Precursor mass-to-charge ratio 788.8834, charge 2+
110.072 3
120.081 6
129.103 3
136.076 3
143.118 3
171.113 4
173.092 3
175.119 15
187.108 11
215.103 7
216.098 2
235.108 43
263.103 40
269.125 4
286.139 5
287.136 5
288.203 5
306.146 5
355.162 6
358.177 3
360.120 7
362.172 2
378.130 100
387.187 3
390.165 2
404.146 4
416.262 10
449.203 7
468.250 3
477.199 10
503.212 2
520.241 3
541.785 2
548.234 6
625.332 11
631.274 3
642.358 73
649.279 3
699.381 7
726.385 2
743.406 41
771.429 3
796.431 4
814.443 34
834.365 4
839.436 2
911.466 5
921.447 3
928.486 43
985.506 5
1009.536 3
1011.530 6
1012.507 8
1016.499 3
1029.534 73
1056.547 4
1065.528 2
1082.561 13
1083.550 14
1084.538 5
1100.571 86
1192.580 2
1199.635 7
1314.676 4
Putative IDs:
1) DFDVATNATPEQLR 0.99
Error: -0.4 ppm | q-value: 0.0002 | From protein: Poly(A) polymerase I (pcnB, Q9KUC8) | Location: 70-83 | Species: Vibrio cholerae
Ion assignments:
120.081: Imm-F
143.118: internal-VA-CO
171.113: internal-VA
173.092: internal-AT
175.119: y1
187.108: internal-DV-CO
215.103: internal-DV
216.098: internal-TN
235.108: a2
263.103: b2
269.125: internal-ATN-H2O
286.139: internal-DVA
287.136: internal-ATN
288.203: y2
355.162: internal-PEQ
360.120: b3-H2O
362.172: internal-FDV
378.130: b3
387.187: internal-DVAT
416.262: y3
449.203: a4
477.199: b4
520.241: a5
541.785: y10-H2O++
548.234: b5
625.332: y5-NH3
631.274: b6-H2O
642.358: y5
649.279: b6
726.385: y6-NH3
743.406: y6
796.431: y7-H2O
814.443: y7
834.365: b8
911.466: y8-NH3
928.486: y8
1011.530: y9-H2O
1012.507: y9-NH3
1029.534: y9
1082.561: y10-H2O
1083.550: y10-NH3
1100.571: y10
1199.635: y11
1314.676: y12

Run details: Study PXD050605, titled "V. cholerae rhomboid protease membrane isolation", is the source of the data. Sample origin: Vibrio cholerae O1 biovar El Tor str. N16961. Conditions of this sample: strain: N16961; material: membrane fraction; fraction: gel band 10. The protease here was trypsin. Analysis was carried out on Orbitrap Fusion Lumos.